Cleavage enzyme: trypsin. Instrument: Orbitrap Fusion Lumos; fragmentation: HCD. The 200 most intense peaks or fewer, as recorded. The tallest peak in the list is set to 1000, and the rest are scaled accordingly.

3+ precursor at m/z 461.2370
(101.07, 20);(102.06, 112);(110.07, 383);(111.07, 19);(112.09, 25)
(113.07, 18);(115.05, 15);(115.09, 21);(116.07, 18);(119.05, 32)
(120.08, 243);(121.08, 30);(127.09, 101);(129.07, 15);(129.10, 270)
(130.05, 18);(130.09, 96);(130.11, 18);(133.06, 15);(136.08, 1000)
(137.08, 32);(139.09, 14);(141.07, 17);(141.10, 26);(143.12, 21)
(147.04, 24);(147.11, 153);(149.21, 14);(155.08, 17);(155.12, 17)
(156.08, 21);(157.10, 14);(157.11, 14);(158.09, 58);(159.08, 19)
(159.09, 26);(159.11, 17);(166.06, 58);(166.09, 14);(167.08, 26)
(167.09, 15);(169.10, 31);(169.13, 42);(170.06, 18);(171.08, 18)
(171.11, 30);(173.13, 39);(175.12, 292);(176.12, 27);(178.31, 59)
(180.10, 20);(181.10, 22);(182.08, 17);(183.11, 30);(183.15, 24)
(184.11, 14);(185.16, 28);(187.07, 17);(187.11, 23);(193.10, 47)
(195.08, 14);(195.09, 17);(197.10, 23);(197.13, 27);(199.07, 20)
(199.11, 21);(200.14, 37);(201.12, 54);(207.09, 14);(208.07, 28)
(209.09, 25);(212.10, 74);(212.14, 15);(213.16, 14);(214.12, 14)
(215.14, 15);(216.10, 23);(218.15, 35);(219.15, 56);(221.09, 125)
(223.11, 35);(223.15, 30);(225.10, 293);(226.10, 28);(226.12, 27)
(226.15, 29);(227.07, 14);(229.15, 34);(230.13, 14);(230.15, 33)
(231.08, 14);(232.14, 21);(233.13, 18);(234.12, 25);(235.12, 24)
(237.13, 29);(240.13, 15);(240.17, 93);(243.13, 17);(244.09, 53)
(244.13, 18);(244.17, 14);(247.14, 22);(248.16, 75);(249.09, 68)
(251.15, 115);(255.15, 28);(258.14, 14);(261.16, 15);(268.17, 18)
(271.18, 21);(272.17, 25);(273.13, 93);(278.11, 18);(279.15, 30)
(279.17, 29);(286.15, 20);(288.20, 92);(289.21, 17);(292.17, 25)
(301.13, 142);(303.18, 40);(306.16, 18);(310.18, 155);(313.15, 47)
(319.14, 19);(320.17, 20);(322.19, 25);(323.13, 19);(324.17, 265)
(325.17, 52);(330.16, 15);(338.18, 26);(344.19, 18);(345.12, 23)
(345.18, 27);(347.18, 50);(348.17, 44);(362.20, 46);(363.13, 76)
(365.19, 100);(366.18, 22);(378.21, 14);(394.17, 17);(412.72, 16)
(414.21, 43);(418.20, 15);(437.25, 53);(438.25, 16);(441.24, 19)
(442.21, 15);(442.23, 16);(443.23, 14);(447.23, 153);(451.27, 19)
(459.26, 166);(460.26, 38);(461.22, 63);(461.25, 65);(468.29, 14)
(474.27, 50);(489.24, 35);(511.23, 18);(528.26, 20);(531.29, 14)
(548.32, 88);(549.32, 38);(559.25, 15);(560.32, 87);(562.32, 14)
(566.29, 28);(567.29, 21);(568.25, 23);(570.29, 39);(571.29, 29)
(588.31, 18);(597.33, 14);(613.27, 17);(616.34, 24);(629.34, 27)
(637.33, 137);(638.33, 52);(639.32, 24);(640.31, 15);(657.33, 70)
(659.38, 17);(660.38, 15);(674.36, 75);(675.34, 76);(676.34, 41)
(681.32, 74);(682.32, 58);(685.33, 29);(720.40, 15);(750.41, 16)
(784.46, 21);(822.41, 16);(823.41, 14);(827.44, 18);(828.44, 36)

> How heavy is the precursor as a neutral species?
1380.689 Da, found by subtracting 1.00728 from the m/z and multiplying the difference by 3.

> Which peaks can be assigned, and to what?
110.07 (imm(H)), 225.10 (b2), 129.10 (y1-H2O), 324.17 (b3), 459.26 (y4), 147.11 (y1), 102.06 (imm(E)), 130.09 (y1-NH3), 248.16 (y2), 681.32 (b6), 682.32 (b6 iso1), 437.25 (b4), 325.17 (b3 iso1), 313.15 (int(PNT)), 362.20 (y3), 570.29 (y5-H2O), 460.26 (y4 iso1), 230.15 (y2-H2O), 566.29 (b5), 226.10 (b2 iso1), 345.18 (y3-NH3), 639.32 (y11-NH3²⁺), 197.10 (a2), 441.24 (y4-H2O), 111.07 (imm(H) iso1), 344.19 (y3-H2O), 130.11 (y1-H2O iso1), 116.07 (y2-NH3²⁺), 306.16 (b3-H2O), 442.23 (y4-NH3), 438.25 (b4 iso1), 207.09 (b2-H2O), 230.13 (y4²⁺)

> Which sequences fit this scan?
1) SHVIEDLEPNTK, firm